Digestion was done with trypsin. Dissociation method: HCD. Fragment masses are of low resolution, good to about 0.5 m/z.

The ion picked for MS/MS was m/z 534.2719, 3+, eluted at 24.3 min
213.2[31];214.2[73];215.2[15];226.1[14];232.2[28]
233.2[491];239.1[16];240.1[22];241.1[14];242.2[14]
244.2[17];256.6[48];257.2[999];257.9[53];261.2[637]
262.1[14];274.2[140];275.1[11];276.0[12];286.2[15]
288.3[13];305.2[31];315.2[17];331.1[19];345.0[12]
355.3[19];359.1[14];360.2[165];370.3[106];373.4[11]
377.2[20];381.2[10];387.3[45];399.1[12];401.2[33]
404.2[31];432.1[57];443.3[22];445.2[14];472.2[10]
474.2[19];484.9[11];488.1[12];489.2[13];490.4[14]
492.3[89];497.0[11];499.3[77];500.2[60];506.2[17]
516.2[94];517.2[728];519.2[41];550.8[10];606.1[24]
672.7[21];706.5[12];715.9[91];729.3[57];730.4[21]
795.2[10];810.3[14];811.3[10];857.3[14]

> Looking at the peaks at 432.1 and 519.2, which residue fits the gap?
Gap: 87.1 | Match: serine (S) | Residue mass: 87.0

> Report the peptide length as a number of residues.
It contains 15 residues.

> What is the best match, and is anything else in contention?
1) GLSDQNEKPISPGMK (0.99)

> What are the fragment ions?
432.1 (y(4)) | 519.2 (y(5)) | 729.3 (y(7)) | 715.9 (y(13)++) | 257.9 (b(3)) | 240.1 (b(3)-H2O) | 730.4 (y(7) iso1)